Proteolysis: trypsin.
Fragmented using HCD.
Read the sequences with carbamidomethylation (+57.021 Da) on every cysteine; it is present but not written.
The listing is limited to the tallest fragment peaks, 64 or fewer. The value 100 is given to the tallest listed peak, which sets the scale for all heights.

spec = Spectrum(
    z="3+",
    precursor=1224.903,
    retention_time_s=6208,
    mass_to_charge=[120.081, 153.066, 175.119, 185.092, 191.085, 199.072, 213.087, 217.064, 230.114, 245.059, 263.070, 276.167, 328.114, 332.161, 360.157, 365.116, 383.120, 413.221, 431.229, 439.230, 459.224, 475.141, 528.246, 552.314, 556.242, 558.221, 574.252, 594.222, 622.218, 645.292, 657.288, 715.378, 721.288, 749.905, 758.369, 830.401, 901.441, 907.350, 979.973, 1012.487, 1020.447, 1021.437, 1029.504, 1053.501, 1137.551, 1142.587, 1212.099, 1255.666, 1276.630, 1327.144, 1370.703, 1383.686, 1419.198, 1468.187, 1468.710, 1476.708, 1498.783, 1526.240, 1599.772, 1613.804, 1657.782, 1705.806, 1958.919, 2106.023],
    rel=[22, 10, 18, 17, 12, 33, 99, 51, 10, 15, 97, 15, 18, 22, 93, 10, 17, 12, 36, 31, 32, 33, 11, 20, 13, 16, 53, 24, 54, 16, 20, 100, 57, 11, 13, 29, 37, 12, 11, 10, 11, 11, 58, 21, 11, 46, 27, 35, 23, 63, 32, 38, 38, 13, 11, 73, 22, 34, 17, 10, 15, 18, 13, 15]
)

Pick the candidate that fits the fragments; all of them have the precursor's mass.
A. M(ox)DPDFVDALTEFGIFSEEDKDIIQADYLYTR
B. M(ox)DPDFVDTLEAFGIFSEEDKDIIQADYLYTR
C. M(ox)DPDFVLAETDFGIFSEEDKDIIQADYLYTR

Answer: A
b and y ions that find a matching peak: 33 for A, 28 for B and 27 for C.

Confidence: confident
Annotation:
  120.081 Imm-F
  175.119 y1
  185.092 DP-CO internal
  199.072 b2-CH4SO
  213.087 DP internal
  245.059 b2-H2O
  263.070 b2
  276.167 y2
  328.114 DPD internal
  360.157 PDF internal
  439.230 y3
  459.224 PDFV internal
  475.141 b4
  552.314 y4
  558.221 b5-CH4SO
  574.252 PDFVD internal
  594.222 a5
  622.218 b5
  645.292 PDFVDA internal
  657.288 b6-CH4SO
  715.378 y5
  721.288 b6
  749.905 y12++
  830.401 y6
  901.441 y7
  907.350 b8
  979.973 y16++
  1012.487 y8-NH3
  1020.447 b9
  1029.504 y8
  1053.501 y17++
  1137.551 y29+++
  1142.587 y9
  1212.099 y20++
  1255.666 y10
  1276.630 y21++
  1327.144 y22++
  1370.703 y11
  1383.686 y23++
  1419.198 y24++
  1468.187 y25-NH3++
  1476.708 y25++
  1498.783 y12
  1526.240 y26++
  1599.772 y27++
  1613.804 y13
  1705.806 y29++
  1958.919 y16
  2106.023 y17